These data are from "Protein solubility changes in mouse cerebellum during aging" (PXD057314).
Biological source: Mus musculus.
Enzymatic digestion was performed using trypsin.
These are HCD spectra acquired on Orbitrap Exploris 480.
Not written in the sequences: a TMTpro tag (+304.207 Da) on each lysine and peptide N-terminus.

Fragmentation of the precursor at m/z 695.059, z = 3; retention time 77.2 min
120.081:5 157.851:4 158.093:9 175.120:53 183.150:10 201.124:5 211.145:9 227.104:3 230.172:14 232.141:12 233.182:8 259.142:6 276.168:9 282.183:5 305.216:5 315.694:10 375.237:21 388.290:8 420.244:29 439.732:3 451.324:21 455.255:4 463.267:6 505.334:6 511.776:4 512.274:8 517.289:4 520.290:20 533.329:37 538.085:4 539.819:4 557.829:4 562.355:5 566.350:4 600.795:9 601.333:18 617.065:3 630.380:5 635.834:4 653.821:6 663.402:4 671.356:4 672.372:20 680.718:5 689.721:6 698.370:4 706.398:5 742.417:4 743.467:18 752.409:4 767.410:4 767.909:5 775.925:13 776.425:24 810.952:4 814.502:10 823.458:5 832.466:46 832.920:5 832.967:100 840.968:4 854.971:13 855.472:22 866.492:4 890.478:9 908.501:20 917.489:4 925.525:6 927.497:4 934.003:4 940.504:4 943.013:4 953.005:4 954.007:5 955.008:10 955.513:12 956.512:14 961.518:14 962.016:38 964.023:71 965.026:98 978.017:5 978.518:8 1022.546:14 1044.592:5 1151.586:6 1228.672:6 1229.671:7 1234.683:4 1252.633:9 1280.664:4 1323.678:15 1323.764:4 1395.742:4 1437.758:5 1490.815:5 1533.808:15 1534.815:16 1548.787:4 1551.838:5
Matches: {"DLPLATENPRAPEVTR": "99%"}
PTMs: only the fixed ones
Elemental formula: C84[13C]7H152N24[15N]2O29
Matched intensity: 42%
Bonds covered: 12 of 15
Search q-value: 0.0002
From protein: Phosphatidylinositol 3,4,5-trisphosphate 5-phosphatase 1 (Inpp5d, Q9ES52)
Species: Mus musculus
Ion assignments: {"175.12": "y(1)", "832.47": "y(15)^2", "533.33": "b(2)", "420.24": "b(1)", "855.47": "b(13)^2+i", "375.24": "y(3)", "908.50": "y(8)-NH3", "672.37": "y(6)", "520.29": "y(9)^2", "743.47": "b(4)", "601.33": "y(5)", "1534.82": "y(14)-NH3+i", "1323.68": "y(12)-NH3", "1533.81": "y(14)-NH3", "1022.55": "y(9)-NH3", "854.97": "b(13)^2", "775.93": "y(14)^2", "814.50": "b(5)", "158.09": "y(1)-NH3", "1252.63": "y(11)-NH3", "276.17": "y(2)", "512.27": "int PLATE", "1151.59": "y(10)-NH3", "925.53": "y(8)", "259.14": "y(2)-NH3", "463.27": "y(8)^2", "505.33": "a(2)", "823.46": "y(15)-H2O^2", "1044.59": "b(7)", "706.40": "b(10)^2", "305.22": "tag ion", "282.18": "int PLA", "767.91": "y(14)-NH3^2+i", "630.38": "b(3)", "511.78": "y(9)-NH3^2", "767.41": "y(14)-NH3^2"}